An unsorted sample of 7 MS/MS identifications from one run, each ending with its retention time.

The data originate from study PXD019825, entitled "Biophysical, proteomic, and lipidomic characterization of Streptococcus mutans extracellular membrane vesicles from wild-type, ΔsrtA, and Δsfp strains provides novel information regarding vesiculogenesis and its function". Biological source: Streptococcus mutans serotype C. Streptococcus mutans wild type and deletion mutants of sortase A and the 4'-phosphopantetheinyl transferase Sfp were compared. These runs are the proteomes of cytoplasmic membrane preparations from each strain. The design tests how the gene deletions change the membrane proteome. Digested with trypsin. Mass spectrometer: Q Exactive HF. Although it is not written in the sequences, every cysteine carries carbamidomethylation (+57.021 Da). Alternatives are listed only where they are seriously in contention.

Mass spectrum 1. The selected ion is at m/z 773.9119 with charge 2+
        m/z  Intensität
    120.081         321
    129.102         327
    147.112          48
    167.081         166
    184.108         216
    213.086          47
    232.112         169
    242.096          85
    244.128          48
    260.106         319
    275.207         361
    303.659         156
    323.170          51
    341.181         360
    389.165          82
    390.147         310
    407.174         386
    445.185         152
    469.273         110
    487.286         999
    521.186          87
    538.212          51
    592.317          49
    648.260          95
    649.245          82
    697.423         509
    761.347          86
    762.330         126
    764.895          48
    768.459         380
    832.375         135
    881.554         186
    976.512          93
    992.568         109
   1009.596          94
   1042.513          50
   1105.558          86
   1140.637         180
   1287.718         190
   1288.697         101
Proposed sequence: QMFMQLAPIPDKK
Confidence in the match: high, 99%
Alternatives: none in contention
Peak annotations:
- 120.081: F immonium
- 129.102: y1-H2O
- 147.112: y1
- 213.086: int. PD
- 232.112: a2
- 242.096: b2-H2O
- 244.128: int. DK
- 260.106: b2
- 275.207: y2
- 341.181: int. PDK
- 389.165: b3-H2O
- 390.147: b3-NH3
- 407.174: b3
- 469.273: y4-H2O
- 487.286: y4
- 521.186: b4-NH3
- 538.212: b4
- 648.260: b5-H2O
- 649.245: b5-NH3
- 697.423: y6
- 761.347: b6-H2O
- 762.330: b6-NH3
- 768.459: y7
- 832.375: b7-H2O
- 992.568: y9-NH3
- 1009.596: y9
- 1042.513: b9-H2O
- 1140.637: y10
- 1287.718: y11
RT: 64.7 min

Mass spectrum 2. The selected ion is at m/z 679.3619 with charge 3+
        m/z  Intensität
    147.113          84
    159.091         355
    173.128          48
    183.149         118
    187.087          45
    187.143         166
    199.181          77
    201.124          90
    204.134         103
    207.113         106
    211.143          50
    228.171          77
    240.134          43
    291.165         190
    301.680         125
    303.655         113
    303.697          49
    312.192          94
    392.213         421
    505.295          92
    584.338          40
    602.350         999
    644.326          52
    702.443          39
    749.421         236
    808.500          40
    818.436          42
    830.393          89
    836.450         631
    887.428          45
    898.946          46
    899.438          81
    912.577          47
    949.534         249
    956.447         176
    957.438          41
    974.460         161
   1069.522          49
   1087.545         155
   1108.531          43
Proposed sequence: VKTDEAWGSLLSFPITSGK
Confidence in the match: high, 99%
Alternatives: none in contention
Peak annotations:
- 147.113: y1
- 159.091: W immonium
- 173.128: int. SL-CO
- 201.124: int. SL
- 204.134: y2
- 211.143: b2-NH3
- 228.171: b2
- 291.165: y3
- 301.680: y6^2
- 312.192: b3-NH3
- 392.213: y4
- 505.295: y5
- 584.338: y6-H2O
- 602.350: y6
- 644.326: b6
- 749.421: y7
- 818.436: y8-H2O
- 830.393: b7
- 836.450: y8
- 887.428: b8
- 949.534: y9
- 956.447: b9-H2O
- 957.438: b9-NH3
- 974.460: b9
- 1069.522: b10-H2O
- 1087.545: b10
RT: 98.8 min

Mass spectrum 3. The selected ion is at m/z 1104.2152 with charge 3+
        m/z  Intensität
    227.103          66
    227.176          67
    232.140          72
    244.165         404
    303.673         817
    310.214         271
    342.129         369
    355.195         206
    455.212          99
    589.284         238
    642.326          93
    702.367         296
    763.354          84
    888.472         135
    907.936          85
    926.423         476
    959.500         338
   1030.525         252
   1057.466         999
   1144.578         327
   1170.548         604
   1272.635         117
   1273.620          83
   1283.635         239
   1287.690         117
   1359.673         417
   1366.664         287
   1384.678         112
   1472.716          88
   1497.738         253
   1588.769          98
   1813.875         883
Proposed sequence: GLEKGDYYMIITLPEDLSQNAASVLTDEPK
Confidence in the match: high, 99%
Alternatives: none in contention
Peak annotations:
- 227.103: int. PE
- 227.176: int. II
- 244.165: y2
- 342.129: int. PED
- 355.195: y3-H2O
- 455.212: int. LPED
- 589.284: y5
- 642.326: b11^2
- 702.367: y6
- 763.354: b7
- 888.472: y8
- 926.423: b8
- 959.500: y9
- 1030.525: y10
- 1057.466: b9
- 1144.578: y11
- 1170.548: b10
- 1272.635: y12
- 1283.635: b11
- 1359.673: y13
- 1366.664: b12-H2O
- 1384.678: b12
- 1497.738: b13
- 1813.875: y17
RT: 132.5 min

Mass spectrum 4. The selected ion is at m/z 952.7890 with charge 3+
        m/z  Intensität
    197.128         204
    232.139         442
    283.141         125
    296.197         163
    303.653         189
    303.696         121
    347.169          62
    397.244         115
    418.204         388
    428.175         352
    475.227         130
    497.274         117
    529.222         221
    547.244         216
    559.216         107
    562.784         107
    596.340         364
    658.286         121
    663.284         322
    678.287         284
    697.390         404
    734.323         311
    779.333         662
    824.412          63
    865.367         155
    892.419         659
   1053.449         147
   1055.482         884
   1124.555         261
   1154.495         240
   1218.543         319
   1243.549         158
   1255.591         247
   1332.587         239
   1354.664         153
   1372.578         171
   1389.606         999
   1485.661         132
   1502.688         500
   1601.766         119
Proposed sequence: DGKPVVTPSQDMVLGNYYLTMEGADR
Confidence in the match: high, 99%
Alternatives: none in contention
Peak annotations:
- 197.128: int. PV
- 283.141: b3-H2O
- 296.197: int. PVV
- 397.244: int. PVVT
- 418.204: y4
- 428.175: int. PSQD
- 497.274: b5
- 547.244: y5
- 559.216: int. PSQDM
- 562.784: b11^2
- 596.340: b6
- 658.286: y11-NH3^2
- 678.287: y6
- 697.390: b7
- 779.333: y7
- 892.419: y8
- 1055.482: y9
- 1124.555: b11
- 1218.543: y10
- 1255.591: b12
- 1332.587: y11
- 1354.664: b13
- 1372.578: y12-NH3
- 1389.606: y12
- 1485.661: y13-NH3
- 1502.688: y13
- 1601.766: y14
RT: 96.7 min

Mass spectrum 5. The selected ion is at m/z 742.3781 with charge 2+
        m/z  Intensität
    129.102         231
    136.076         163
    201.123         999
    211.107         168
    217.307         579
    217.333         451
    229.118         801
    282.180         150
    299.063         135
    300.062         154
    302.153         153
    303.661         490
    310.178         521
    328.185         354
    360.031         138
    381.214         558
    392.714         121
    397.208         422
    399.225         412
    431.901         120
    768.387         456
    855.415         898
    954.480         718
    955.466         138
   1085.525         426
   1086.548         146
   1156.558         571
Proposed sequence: EVVAMVSGQSVYSK
Confidence in the match: high, 99%
Alternatives: none in contention
Peak annotations:
- 129.102: y1-H2O
- 136.076: Y immonium
- 201.123: a2
- 211.107: b2-H2O
- 229.118: b2
- 302.153: int. VAM
- 310.178: b3-H2O
- 328.185: b3
- 381.214: b4-H2O
- 397.208: y3
- 399.225: b4
- 768.387: y7
- 855.415: y8
- 954.480: y9
- 1085.525: y10
- 1156.558: y11
RT: 50.5 min

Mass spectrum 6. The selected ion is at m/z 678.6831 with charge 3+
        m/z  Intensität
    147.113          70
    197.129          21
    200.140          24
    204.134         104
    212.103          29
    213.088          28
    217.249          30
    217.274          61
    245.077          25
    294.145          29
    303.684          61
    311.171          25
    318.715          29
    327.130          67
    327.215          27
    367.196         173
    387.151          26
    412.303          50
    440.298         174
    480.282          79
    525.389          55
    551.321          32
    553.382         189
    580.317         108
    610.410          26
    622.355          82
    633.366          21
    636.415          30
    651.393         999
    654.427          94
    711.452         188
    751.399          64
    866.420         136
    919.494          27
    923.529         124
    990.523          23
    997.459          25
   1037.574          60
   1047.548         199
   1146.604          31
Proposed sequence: RAVIITGPDNMDEAALYGK
Confidence in the match: high, 99%
Alternatives: none in contention
Peak annotations:
- 147.113: y1
- 204.134: y2
- 213.088: int. PD
- 245.077: int. DE
- 318.715: b6-H2O^2
- 327.130: int. PDN
- 327.215: b3
- 367.196: y3
- 387.151: int. DEAA
- 412.303: a4
- 440.298: b4
- 480.282: y4
- 525.389: a5
- 551.321: y5
- 553.382: b5
- 622.355: y6
- 636.415: b6-H2O
- 654.427: b6
- 711.452: b7
- 751.399: y7
- 866.420: y8
- 923.529: b9
- 997.459: y9
- 1037.574: b10
Another precursor seems to contribute: NPVGASQALEMIK (2+, m/z 679.36): b2 212.103, b3 311.171, y5 633.366, y8 919.494, y9 990.523, y10 1047.548
RT: 65.1 min

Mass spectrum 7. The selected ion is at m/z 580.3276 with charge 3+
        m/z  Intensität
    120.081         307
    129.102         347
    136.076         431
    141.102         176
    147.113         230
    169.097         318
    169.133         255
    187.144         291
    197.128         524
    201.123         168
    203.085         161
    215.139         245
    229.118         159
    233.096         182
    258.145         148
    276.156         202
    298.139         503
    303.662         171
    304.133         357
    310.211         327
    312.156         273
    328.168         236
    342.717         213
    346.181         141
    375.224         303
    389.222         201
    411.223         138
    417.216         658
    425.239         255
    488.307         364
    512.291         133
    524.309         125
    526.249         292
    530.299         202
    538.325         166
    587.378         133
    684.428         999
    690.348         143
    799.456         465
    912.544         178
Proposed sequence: ITMAIPAEIDPVIVEK
Confidence in the match: high, 99%
Alternatives: none in contention
Peak annotations:
- 129.102: y1-H2O
- 141.102: int. PA-CO
- 147.113: y1
- 169.097: int. PA
- 187.144: a2
- 197.128: b2-H2O
- 201.123: int. ID-CO
- 203.085: int. MA
- 215.139: b2
- 229.118: int. ID
- 233.096: int. TM
- 258.145: y2-H2O
- 276.156: y2
- 298.139: int. PAE
- 304.133: int. TMA
- 310.211: int. PVI
- 312.156: int. DPV
- 328.168: b3-H2O
- 342.717: y6^2
- 346.181: b3
- 375.224: y3
- 389.222: a4
- 411.223: int. IPAE
- 417.216: b4
- 425.239: int. IDPV
- 488.307: y4
- 512.291: b5-H2O
- 526.249: int. PAEID
- 530.299: b5
- 538.325: int. PVIVE
- 587.378: y5
- 684.428: y6
- 799.456: y7
- 912.544: y8
RT: 98.7 min